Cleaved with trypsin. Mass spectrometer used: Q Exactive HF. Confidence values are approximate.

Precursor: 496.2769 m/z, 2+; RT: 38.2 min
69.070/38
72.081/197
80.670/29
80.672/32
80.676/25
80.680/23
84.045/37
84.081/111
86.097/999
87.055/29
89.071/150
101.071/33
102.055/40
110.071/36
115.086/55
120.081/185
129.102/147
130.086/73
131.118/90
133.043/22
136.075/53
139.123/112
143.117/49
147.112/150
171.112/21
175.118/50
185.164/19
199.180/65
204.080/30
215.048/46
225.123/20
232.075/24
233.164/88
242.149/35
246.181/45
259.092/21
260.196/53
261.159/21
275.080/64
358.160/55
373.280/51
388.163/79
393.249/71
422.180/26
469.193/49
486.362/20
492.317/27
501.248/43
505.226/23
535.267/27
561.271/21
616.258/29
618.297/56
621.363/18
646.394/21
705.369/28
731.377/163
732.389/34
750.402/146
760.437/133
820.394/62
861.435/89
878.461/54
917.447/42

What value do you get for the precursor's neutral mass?
Multiplying (m/z − 1.00728) by 2 gives a neutral mass of 990.539 Da.

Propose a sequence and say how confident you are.
IQEEVFVK
Match confidence: 0.99
Alternative assignments: none found

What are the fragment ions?
L/I immonium: 86.10
V immonium: 72.08
F immonium: 120.08
y1: 147.11
y1-H2O: 129.10
y6: 750.40
K-NH3 immonium: 84.08
y7-NH3: 861.44
y1-NH3: 130.09
y3: 393.25
int. EEV: 358.16
y7: 878.46
y2: 246.18
E immonium: 102.06
E-H2O immonium: 84.05
b2: 242.15
y6-H2O: 732.39
Q immonium: 101.07
y4: 492.32
int. EEVF: 505.23
int. EE: 259.09
b2-NH3: 225.12
y5: 621.36
Likely co-fragmented peptide: AC[Carbamidomethyl]NC[Carbamidomethyl]LLLK, charge 2, m/z 496.26; its peaks: b2 232.08, y2 260.20, y3 373.28, y4 486.36, y5 646.39, y6 760.44